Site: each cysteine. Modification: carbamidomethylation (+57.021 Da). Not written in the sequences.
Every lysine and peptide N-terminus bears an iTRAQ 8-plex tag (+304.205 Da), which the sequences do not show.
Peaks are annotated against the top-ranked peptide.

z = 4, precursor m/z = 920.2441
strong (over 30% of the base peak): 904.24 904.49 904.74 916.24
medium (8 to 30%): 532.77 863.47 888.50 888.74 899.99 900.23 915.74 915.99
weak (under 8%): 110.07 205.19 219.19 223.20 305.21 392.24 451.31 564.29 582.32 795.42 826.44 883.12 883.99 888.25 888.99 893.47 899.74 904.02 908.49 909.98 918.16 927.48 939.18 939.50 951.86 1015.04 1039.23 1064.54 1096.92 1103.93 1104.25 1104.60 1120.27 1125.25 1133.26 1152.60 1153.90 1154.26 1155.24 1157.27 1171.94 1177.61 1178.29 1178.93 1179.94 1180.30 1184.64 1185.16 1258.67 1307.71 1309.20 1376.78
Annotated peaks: 451.31 y(1); 826.44 y(4); 927.48 y(5); 1064.54 y(6); 532.77 y(6)++; 582.32 y(7)++; 883.12 y(20)+++; 939.18 y(22)+++; 392.24 b(1); 564.29 b(3); 863.47 b(6); 908.49 b(15)++; 1184.64 b(20)++; 1307.71 b(22)++; 899.99 b(15)-NH3++; 904.24 p-CH4SO++++; 915.74 p-H2O++++; 915.99 p-NH3++++; 110.07 H immonium; 904.49 p-CH4SO++++ iso1; 904.74 p-CH4SO++++ iso2; 916.24 p-NH3++++ iso1
Proposed peptide: SGDVSLPAVM[+15.9949]TAPLRPDIVQFVHTNM[+15.9949]NK - probable, 90%
PTMs: oxidation on M10 and oxidation on M26
Chemical formula: C147[13C]14H265N43[15N]2O48S2
Monoisotopic mass: 3676.9530 Da
Share of listed intensity explained: 70%
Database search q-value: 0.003

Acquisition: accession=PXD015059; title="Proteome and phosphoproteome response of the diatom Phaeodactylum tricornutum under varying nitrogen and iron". Sample species: Phaeodactylum tricornutum. The sample: material: cells. The digesting enzyme was trypsin. The instrument in this experiment was LTQ Orbitrap Velos.